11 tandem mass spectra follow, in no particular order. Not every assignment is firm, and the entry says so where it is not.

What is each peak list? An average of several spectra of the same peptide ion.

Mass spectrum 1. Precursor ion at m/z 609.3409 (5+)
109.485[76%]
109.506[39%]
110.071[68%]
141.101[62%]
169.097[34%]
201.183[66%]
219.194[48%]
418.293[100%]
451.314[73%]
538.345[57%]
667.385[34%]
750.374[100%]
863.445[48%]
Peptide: [iTRAQ8plex]-IC[Carbamidomethyl]DGILNVLEAHLIPSASPAESK[iTRAQ8plex] - fairly high
Modified residues: an iTRAQ 8-plex tag on the N-terminus, carbamidomethylation on C2 and an iTRAQ 8-plex tag on K23; Order not shown by the fragments: C2-G4, L6-A20
Labelled peaks:
imm H: 110.07
int. PA-CO: 141.10
int. PA: 169.10
b1: 418.29
y1: 451.31
y2: 538.35
y3: 667.39
b4: 750.37
b5: 863.45

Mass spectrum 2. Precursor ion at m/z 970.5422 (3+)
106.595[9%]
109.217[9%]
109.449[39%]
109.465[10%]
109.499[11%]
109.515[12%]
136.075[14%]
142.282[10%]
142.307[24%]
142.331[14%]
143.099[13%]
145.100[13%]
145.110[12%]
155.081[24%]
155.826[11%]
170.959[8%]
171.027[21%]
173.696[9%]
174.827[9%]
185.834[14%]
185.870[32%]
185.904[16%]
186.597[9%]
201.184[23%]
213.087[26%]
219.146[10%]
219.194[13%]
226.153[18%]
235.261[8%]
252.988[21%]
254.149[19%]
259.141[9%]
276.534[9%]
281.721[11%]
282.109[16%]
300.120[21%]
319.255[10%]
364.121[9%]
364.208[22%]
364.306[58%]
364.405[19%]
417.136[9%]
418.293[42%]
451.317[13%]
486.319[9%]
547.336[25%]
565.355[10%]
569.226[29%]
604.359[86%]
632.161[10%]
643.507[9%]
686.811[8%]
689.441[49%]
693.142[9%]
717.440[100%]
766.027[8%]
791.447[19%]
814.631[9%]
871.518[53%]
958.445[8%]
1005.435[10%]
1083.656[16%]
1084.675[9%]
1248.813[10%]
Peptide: [iTRAQ8plex]-LEGLPGVLFVLPDSYVDPENK[iTRAQ8plex] - fairly high
Modified residues: an iTRAQ 8-plex tag on the N-terminus and an iTRAQ 8-plex tag on K21; Order not shown by the fragments: P5-G6, V7-L8, F9-D17, P18-E19
Labelled peaks:
imm Y: 136.08
int. PGV: 254.15
int. PDS-H2O: 282.11
int. PDS: 300.12
b1: 418.29
y1: 451.32
b2: 547.34
y2: 565.36
b3: 604.36
a4: 689.44
b4: 717.44
y4: 791.45
b6: 871.52
b8: 1083.66
b8 isotope: 1084.68

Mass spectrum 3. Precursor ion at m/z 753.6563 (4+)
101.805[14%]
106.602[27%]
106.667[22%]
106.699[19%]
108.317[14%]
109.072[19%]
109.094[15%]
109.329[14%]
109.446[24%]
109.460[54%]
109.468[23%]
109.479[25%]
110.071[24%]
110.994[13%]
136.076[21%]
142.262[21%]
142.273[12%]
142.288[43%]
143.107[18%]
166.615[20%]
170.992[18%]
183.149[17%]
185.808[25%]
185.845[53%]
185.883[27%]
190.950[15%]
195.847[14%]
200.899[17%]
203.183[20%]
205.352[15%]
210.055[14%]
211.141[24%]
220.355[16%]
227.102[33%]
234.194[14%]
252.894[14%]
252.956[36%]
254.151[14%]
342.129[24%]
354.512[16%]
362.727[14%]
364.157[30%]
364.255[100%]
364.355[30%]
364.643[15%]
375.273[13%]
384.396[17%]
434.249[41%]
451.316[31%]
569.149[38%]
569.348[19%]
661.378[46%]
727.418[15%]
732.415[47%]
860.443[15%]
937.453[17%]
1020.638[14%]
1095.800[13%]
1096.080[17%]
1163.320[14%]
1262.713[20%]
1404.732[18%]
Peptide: [iTRAQ8plex]-Q[Deamidated]LNAPLEEVDPEIADIIEHEK[iTRAQ8plex] - low
Labelled peaks:
imm H: 110.07
b1: 434.25
y1: 451.32
b3: 661.38
b4: 732.42

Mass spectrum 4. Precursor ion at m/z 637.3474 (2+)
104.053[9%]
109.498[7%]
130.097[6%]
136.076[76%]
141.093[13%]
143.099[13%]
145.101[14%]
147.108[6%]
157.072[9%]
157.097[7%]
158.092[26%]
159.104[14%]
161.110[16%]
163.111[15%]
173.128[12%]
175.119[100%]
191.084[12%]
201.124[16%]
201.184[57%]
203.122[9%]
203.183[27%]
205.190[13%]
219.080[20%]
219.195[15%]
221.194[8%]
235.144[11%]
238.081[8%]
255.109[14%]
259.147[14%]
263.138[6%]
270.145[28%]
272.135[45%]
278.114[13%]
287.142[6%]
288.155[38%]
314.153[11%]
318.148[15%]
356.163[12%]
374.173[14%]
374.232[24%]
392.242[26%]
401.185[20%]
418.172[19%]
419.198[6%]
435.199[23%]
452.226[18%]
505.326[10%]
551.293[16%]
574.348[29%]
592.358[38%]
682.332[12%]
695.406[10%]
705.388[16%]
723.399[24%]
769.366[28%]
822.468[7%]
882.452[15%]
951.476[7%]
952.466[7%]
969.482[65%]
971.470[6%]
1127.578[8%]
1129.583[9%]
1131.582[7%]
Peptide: [iTRAQ8plex]-SLSMVYNR - high
Modified residues: an iTRAQ 8-plex tag on the N-terminus; Order not shown by the fragments: Y6-N7
Labelled peaks:
imm M: 104.05
imm Y: 136.08
y1-NH3: 158.09
int. LS-CO: 173.13
y1: 175.12
int. SM-CO: 191.08
int. LS: 201.12
int. SM: 219.08
int. VY-CO: 235.14
int. VY: 263.14
y2-NH3: 272.14
int. YN: 278.11
int. SMV: 318.15
b1: 392.24
y3-NH3: 435.20
y3: 452.23
b2: 505.33
y4: 551.29
b3-H2O: 574.35
b3: 592.36
y5: 682.33
a4: 695.41
b4-H2O: 705.39
b4: 723.40
y6: 769.37
b5: 822.47
y7: 882.45

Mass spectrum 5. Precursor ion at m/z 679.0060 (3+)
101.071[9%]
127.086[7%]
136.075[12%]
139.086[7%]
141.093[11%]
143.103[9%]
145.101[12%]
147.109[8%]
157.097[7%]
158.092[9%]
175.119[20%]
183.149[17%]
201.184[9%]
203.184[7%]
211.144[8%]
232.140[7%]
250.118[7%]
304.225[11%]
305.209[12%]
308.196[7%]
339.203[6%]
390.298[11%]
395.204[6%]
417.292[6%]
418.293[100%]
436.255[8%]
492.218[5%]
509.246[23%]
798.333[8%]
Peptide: [iTRAQ8plex]-LPPLQDDGPSSDNYGR - fairly high
Modified residues: an iTRAQ 8-plex tag on the N-terminus; Order not shown by the fragments: P2-P9, S10-D12
Labelled peaks:
imm Q: 101.07
imm Y: 136.08
y1-NH3: 158.09
y1: 175.12
int. PL-CO: 183.15
int. PL: 211.14
y2: 232.14
tag ion: 305.21
int. PPL: 308.20
int. PLQ: 339.20
a1: 390.30
y3: 395.20
b1: 418.29
int. PPLQ: 436.26
y4-NH3: 492.22
y4: 509.25
y7: 798.33

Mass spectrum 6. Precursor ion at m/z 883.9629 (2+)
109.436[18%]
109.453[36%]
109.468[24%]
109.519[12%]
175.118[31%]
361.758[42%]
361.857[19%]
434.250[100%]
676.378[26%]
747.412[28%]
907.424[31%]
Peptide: [iTRAQ8plex]-EIEAIGGNTSASASR - fairly high
Modified residues: an iTRAQ 8-plex tag on the N-terminus; Order not shown by the fragments: I2-E3, G6-S14
Labelled peaks:
y1: 175.12
b1: 434.25
b3: 676.38
b4: 747.41
y10: 907.42

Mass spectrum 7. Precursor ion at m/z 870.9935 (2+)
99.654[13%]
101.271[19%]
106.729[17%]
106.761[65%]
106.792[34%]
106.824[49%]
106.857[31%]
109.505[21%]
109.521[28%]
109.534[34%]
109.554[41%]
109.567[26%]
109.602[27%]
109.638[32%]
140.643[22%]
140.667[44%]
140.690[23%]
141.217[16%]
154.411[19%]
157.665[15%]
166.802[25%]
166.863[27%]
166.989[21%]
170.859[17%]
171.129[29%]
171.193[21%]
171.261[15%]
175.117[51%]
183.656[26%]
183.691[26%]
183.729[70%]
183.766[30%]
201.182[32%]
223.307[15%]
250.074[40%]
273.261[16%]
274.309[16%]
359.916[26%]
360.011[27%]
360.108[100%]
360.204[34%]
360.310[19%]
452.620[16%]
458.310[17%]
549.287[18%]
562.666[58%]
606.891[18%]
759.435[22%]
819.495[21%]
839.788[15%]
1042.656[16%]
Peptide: [iTRAQ8plex]-TGGISVYPLTSSVR - fairly high
Modified residues: an iTRAQ 8-plex tag on the N-terminus; Order not shown by the fragments: T1-V6, P8-L9, T10-V13
Labelled peaks:
y1: 175.12
y5: 549.29
y7: 759.44
b6: 819.50

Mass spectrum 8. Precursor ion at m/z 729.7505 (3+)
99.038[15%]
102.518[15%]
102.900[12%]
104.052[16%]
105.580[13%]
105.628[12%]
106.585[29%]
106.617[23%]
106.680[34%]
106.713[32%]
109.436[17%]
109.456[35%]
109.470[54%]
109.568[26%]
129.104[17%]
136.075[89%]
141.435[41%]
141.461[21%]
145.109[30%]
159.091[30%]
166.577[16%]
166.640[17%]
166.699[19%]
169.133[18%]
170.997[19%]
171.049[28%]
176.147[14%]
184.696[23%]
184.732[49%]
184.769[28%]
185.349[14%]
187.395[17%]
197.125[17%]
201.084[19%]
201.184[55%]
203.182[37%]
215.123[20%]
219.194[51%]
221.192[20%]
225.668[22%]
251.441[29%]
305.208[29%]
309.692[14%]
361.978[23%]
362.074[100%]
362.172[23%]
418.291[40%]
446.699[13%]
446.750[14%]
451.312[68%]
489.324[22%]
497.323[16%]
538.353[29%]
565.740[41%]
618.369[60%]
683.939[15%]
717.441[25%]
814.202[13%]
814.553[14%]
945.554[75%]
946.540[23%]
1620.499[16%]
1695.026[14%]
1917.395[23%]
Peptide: [iTRAQ8plex]-LAEVLDVYEAQ[Deamidated]LSK[iTRAQ8plex] - high
Modified residues: an iTRAQ 8-plex tag on the N-terminus, deamidation on Q11 and an iTRAQ 8-plex tag on K14; Order not shown by the fragments: L5-D6, V7-L12
Labelled peaks:
imm Y: 136.08
tag ion: 305.21
b1: 418.29
y1: 451.31
b2: 489.32
y2: 538.35
b3: 618.37
b4: 717.44
b6: 945.55

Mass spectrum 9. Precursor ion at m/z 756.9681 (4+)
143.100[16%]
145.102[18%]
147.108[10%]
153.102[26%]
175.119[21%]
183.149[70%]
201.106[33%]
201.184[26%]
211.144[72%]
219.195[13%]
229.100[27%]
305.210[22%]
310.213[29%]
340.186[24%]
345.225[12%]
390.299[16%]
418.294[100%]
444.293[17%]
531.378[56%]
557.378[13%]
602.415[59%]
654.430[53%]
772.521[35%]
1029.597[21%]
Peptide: [iTRAQ8plex]-LIALGLPEK[iTRAQ8plex]PLELPMFPLVLGR - fairly high
Modified residues: an iTRAQ 8-plex tag on the N-terminus and an iTRAQ 8-plex tag on K9; Order not shown by the fragments: L4-G5, L6-L13, P14-F16, L20-G21
Labelled peaks:
y1: 175.12
int. LP-CO: 183.15
int. PM-CO: 201.11
int. LP: 211.14
int. PM: 229.10
tag ion: 305.21
int. PLV: 310.21
int. LPE: 340.19
y3: 345.23
a1: 390.30
b1: 418.29
y4: 444.29
b2: 531.38
y5: 557.38
b3: 602.42
y6: 654.43
b5: 772.52
y9: 1029.60

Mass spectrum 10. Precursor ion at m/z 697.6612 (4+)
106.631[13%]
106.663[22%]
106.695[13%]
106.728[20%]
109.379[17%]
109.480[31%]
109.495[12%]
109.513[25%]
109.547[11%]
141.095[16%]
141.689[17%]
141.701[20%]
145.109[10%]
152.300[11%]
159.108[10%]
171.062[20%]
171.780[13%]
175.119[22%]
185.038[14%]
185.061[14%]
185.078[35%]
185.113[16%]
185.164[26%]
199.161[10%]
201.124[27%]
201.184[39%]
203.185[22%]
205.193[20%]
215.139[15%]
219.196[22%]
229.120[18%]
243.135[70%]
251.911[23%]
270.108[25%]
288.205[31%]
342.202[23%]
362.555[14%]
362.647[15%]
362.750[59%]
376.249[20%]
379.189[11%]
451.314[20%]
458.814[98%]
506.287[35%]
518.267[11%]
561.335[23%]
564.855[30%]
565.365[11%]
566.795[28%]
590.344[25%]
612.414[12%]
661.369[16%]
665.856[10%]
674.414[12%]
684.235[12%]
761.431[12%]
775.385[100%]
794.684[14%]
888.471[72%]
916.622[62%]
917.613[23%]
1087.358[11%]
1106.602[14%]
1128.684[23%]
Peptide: [iTRAQ8plex]-GGSPGDLFAVIEVIPDPVLK[iTRAQ8plex]R - fairly high
Modified residues: an iTRAQ 8-plex tag on the N-terminus and an iTRAQ 8-plex tag on K20; Order not shown by the fragments: G1-S3, P4-D6, F8-I14, P15-D16, P17-K20
Labelled peaks:
y1: 175.12
int. PGD: 270.11
int. VIE: 342.20
y5(2+): 458.81
b3: 506.29
y7(2+): 564.86
y7(2+) isotope: 565.37
b6: 775.39
b7: 888.47
y5: 916.62
y5 isotope: 917.61

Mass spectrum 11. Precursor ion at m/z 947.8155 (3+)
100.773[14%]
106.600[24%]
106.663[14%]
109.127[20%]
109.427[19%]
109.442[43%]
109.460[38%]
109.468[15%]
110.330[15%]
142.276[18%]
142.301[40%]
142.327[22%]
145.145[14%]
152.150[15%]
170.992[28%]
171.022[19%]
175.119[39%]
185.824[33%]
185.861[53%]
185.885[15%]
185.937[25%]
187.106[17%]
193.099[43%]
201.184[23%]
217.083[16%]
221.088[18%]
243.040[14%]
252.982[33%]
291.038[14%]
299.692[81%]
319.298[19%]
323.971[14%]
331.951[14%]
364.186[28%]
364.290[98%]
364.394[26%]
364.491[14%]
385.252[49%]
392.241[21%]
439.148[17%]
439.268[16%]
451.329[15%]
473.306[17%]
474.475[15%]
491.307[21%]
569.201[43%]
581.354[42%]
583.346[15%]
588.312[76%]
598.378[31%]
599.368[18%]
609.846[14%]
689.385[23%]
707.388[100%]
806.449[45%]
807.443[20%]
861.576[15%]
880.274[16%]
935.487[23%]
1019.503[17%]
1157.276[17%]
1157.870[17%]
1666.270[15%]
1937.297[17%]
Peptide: [iTRAQ8plex]-SVSEVEAAAQQFN[Deamidated]GYELDGRPLR - medium
Labelled peaks:
y1: 175.12
y5(2+): 299.69
y3: 385.25
b1: 392.24
b2-H2O: 473.31
b2: 491.31
y5-NH3: 581.35
y10(2+): 588.31
y5: 598.38
b4-H2O: 689.39
b4: 707.39
b5: 806.45
b5 isotope: 807.44
b6: 935.49

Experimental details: Sample from Arabidopsis thaliana. Spectra were acquired by HCD fragmentation.